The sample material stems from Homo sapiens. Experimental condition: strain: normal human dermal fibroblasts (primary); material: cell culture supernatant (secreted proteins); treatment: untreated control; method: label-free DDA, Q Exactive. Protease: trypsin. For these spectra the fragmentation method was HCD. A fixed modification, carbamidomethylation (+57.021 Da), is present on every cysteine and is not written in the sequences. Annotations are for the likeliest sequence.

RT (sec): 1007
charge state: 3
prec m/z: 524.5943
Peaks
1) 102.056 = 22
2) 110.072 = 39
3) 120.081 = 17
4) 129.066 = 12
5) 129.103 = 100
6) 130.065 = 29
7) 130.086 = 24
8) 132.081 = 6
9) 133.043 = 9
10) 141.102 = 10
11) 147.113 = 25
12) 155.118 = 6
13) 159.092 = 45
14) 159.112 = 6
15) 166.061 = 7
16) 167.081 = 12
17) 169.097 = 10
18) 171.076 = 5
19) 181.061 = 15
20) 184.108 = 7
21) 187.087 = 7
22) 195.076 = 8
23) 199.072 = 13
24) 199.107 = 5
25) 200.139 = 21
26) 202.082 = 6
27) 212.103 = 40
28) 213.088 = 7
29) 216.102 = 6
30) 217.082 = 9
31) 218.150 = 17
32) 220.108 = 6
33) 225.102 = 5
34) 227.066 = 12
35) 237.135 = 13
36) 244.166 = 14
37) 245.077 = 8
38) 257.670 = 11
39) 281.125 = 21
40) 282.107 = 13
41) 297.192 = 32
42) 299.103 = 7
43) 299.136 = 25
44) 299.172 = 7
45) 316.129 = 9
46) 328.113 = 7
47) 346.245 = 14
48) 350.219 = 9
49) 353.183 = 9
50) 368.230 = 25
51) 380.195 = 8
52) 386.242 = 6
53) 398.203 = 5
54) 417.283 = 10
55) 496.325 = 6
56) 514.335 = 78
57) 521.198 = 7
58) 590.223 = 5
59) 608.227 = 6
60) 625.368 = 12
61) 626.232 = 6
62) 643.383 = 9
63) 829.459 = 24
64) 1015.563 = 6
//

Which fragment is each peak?
147.113: y1 +K
218.150: y2 +A
346.245: y3 +K
417.283: y4 +A
514.335: y5 +P
257.670: y5 2+
643.383: y6 +E
829.459: y7 +W
1015.563: y9 +SV
245.077: b2 +ED
129.103: y1-H2O
130.086: y1-NH3
200.139: y2-H2O
625.368: y6-H2O
227.066: b2-H2O
328.113: b3-H2O
102.056: a1
217.082: a2
281.125: int(PNS-H2O)
297.192: int(PAK)
299.136: int(PNS)
368.230: int(PAKA)
398.203: int(PNSV)
159.092: imm. W

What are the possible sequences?
EDTPNSVWEPAKAK
Certainty: almost certain, 99%

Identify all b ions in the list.
b2.